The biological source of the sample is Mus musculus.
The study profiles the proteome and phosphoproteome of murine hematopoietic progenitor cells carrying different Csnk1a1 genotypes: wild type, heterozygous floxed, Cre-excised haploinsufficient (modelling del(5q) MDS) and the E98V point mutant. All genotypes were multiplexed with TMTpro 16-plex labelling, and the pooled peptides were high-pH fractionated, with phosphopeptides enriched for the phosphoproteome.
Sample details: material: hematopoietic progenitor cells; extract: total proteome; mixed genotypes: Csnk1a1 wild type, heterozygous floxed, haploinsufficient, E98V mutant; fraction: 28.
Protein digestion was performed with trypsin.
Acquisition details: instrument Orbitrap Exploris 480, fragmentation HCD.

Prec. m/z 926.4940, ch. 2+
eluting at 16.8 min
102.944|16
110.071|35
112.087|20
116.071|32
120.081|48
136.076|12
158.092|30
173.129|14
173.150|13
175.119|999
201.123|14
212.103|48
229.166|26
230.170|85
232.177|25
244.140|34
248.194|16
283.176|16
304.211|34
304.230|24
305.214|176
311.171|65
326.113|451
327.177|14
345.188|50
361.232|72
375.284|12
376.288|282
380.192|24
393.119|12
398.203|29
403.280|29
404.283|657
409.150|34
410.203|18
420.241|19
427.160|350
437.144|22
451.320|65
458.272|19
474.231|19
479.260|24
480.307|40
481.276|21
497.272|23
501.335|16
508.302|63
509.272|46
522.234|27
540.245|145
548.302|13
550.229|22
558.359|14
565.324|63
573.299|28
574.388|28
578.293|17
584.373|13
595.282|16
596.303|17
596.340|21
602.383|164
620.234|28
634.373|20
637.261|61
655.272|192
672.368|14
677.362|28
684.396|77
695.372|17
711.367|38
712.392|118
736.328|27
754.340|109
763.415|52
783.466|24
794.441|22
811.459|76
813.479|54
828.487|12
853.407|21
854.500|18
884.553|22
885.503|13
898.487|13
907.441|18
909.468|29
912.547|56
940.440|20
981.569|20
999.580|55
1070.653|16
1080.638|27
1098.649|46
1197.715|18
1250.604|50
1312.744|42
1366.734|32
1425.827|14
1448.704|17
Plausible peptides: {"[+304.2071]-VPTPNVSVVDLTC[+47.9847]R": 0.90}
Modified residues: a TMTpro tag on the N-terminus and trioxidation on C13; Molecular formula: C72[13C]7H135N19[15N]2O27S; Calculated monoisotopic mass: 1850.9733 Da; Precursor mass error: +0.1 ppm; Explained intensity: 72%; Neutral mass: 1850.973 Da; Order taken from the database: P4-N5
Peak labels:
175.119 y1
404.283 b1
326.113 y2
427.160 y3
376.288 a1
655.272 y5
305.214 whole tag
602.383 b3
540.245 y4
754.340 y6
311.171 PNV internal
637.261 y5-18
912.547 b6
999.580 b7
813.479 b5
1250.604 y11
212.103 PN internal
1098.649 b8
509.272 PTPNV internal
1312.744 b10
409.150 y3-18
158.092 y1-17
398.203 PNVS internal
574.388 a3
522.234 y4-18
736.328 y6-18
1080.638 b8-18
497.272 PNVSV internal
884.553 a6
853.407 y7
596.340 PNVSVV internal
981.569 b7-18
940.440 y8
112.087 imm(R-17)
1197.715 b9
410.203 PTPN internal
1448.704 y13
596.303 PTPNVS internal
1070.653 a8
501.335 b2
1425.827 b11
584.373 b3-18